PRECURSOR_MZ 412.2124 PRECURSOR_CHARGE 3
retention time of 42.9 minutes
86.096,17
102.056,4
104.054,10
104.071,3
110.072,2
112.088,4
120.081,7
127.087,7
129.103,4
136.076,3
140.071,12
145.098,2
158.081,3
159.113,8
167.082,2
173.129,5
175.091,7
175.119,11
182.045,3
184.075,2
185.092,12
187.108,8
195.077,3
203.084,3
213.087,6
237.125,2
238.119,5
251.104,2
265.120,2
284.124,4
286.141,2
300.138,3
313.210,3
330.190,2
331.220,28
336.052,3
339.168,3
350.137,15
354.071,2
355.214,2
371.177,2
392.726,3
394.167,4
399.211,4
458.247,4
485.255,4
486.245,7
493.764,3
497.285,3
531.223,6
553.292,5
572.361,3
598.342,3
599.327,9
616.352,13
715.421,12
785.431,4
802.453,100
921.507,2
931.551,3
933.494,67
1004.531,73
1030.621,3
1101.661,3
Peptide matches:
#1 ETAMSVIGDRR 99%
Elemental formula: C49H87N17O18S; Calculated mass: 1233.6136 Da; Intensity explained: 74%; Backbone bonds with an ion: 8 of 10; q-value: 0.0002; Precursor neutral mass: 1233.615 Da
Peak assignments: 86.096 -> L/I immonium; 102.056 -> a1; 104.054 -> M immonium; 112.088 -> R-NH3 immonium; 159.113 -> int(SV-CO); 175.091 -> int(AM-CO); 175.119 -> y1; 187.108 -> int(SV); 203.084 -> int(AM); 213.087 -> b2-H2O; 284.124 -> b3-H2O; 286.141 -> int(IGD); 313.210 -> y2-H2O; 331.220 -> y2; 392.726 -> y7-H2O^2+; 458.247 -> y8-H2O^2+; 485.255 -> y4-H2O; 486.245 -> y4-NH3; 493.764 -> y9-H2O^2+; 553.292 -> y10^2+; 598.342 -> y5-H2O; 599.327 -> y5-NH3; 616.352 -> y5; 715.421 -> y6; 785.431 -> y7-NH3; 802.453 -> y7; 933.494 -> y8; 1004.531 -> y9

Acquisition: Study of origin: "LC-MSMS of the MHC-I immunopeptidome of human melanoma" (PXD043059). The sample comes from Homo sapiens. Conditions of this sample: extract: MHC class I immunoprecipitated peptides. The spectra come from peptides that were not subjected to protease digestion. What were the spectra measured on? orbitrap.